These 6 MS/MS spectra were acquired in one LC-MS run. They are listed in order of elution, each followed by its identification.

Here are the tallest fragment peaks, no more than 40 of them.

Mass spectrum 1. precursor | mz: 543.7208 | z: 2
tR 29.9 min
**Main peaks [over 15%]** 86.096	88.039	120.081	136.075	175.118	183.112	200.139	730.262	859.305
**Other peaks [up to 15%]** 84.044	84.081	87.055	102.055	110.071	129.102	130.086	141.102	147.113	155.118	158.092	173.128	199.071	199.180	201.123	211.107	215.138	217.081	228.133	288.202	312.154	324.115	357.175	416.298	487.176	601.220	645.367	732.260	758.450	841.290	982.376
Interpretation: DLQENYC[+45.9877]R
Assignment confidence: 0.90
Protein: Hepatocyte growth factor (HGF, Q867B7)
Fragment annotation:
immonium E-H2O 84.044
immonium L/I 86.096
immonium N 87.055
a1 88.039
immonium E 102.055
immonium Y 136.075
y1-NH3 158.092
y1 175.118
a2 201.123
b2-H2O 211.107
y2 324.115
b3 357.175
y3 487.176
y4 601.220
y5 730.262
y6-NH3 841.290

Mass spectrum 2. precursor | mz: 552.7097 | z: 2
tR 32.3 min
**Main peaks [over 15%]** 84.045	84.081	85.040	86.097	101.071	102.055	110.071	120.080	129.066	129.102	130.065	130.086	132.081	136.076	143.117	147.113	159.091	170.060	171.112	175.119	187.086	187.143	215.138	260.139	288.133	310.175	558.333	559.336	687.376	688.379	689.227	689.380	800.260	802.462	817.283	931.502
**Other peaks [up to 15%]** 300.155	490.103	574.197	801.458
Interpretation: TWQDC[+45.9877]DYK
Assignment confidence: 0.90
Fragment annotation:
immonium Q-NH3 84.045
immonium K-NH3 84.081
immonium Q 101.071
y1-H2O 129.102
y1-NH3 130.086
immonium Y 136.076
y1 147.113
immonium W 159.091
a2 260.139
b2 288.133
y2 310.175
y4 574.197
y5 689.227
y6-NH3 800.260
y6 817.283

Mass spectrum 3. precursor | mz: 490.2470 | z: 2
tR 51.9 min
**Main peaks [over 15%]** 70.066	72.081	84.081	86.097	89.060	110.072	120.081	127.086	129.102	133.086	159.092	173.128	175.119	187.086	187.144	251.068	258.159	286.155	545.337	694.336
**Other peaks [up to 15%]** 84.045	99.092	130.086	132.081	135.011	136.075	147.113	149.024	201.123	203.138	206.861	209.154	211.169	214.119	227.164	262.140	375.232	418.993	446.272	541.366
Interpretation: VWC[+45.9877]VASLR
Assignment confidence: 0.90
Protein: Coatomer subunit beta' (COPB2, A0A8C0QHX9)
Fragment annotation:
immonium V 72.081
immonium L/I 86.097
immonium W 159.092
internal-SL-CO 173.128
y1 175.119
internal-SL 201.123
a2 258.159
b2 286.155
y3 375.232
y4 446.272
y5 545.337
y6 694.336

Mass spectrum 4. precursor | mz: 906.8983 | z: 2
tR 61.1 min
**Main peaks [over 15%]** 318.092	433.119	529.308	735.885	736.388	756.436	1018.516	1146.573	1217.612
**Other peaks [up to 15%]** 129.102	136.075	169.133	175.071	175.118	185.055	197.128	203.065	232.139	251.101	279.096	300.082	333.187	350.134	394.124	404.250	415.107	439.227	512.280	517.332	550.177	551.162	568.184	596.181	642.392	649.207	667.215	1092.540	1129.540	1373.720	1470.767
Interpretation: DSDDYAQLC[+45.9877]NIPVTGR
Assignment confidence: 0.90
Fragment annotation:
immonium Y 136.075
internal-PV-CO 169.133
a2 175.071
y1 175.118
b2-H2O 185.055
internal-PV 197.128
b2 203.065
y2 232.139
internal-DY-CO 251.101
internal-DY 279.096
b3-H2O 300.082
b3 318.092
y3 333.187
internal-DYA 350.134
internal-DDY 394.124
b4-H2O 415.107
b4 433.119
y5-NH3 512.280
y5 529.308
a5 568.184
b5 596.181
y6 642.392
b6-H2O 649.207
b6 667.215
y7 756.436
y9 1018.516
y10-NH3 1129.540
y10 1146.573
y11 1217.612

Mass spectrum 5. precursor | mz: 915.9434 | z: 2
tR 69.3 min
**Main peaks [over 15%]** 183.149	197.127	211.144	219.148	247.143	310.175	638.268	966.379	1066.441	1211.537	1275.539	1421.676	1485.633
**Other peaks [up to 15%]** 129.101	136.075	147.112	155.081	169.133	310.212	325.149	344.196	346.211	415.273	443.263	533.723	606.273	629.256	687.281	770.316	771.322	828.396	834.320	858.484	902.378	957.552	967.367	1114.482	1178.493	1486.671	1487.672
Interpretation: VFVPIPGSTVM[+15.9949]LC[+45.9877]DYK
Assignment confidence: 0.90
Fragment annotation:
y1-H2O 129.101
immonium Y 136.075
y1 147.112
internal-PG 155.081
internal-VP-CO 169.133
internal-PI-CO 183.149
internal-VP 197.127
internal-PI 211.144
a2 219.148
b2 247.143
y2 310.175
internal-VPI 310.212
internal-FVP 344.196
b3 346.211
b4 443.263
y11-CH4SO²⁺ 606.273
y11²⁺ 638.268
y5 687.281
y6-CH4SO 770.316
y6 834.320
y10-CH4SO 1114.482
y10 1178.493
y11-CH4SO 1211.537
y11 1275.539
y13-CH4SO 1421.676

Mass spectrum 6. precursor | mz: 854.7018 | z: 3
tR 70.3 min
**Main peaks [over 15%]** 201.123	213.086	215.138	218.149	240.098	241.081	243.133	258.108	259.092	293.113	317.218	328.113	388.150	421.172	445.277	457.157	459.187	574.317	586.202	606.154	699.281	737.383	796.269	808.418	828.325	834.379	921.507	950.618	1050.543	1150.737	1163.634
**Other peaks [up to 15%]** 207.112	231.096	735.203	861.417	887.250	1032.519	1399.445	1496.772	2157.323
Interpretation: EEFASTC[+45.9877]PDDEEIELAYEQVAK
Assignment confidence: 0.90
Fragment annotation:
y2-NH3 201.123
internal-PD 213.086
internal-EI-CO 215.138
y2 218.149
a2 231.096
internal-EQ-H2O 240.098
b2-H2O 241.081
internal-EI 243.133
internal-EQ 258.108
b2 259.092
internal-YE 293.113
y3 317.218
internal-PDD 328.113
b3-H2O 388.150
internal-YEQ 421.172
y4 445.277
internal-PDDE 457.157
b4-H2O 459.187
y5 574.317
internal-PDDEE 586.202
internal-PDDEEI 699.281
y6 737.383
b7-H2O 796.269
y7 808.418
y8 921.507
y9 1050.543
y10 1163.634

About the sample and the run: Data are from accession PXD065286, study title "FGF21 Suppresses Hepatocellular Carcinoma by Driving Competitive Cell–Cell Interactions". Species: Canis lupus familiaris. MDCK cells with Tet-induced Scrib shRNA, biotin-switch assay, S-nitrosylated cysteines labelled with iodoTMT, anti-FLAG immunoprecipitation of ASK1, tryptic digestion, LC-MS/MS on Q Exactive. Enzymatic digestion was performed using trypsin. Data acquired on Q Exactive.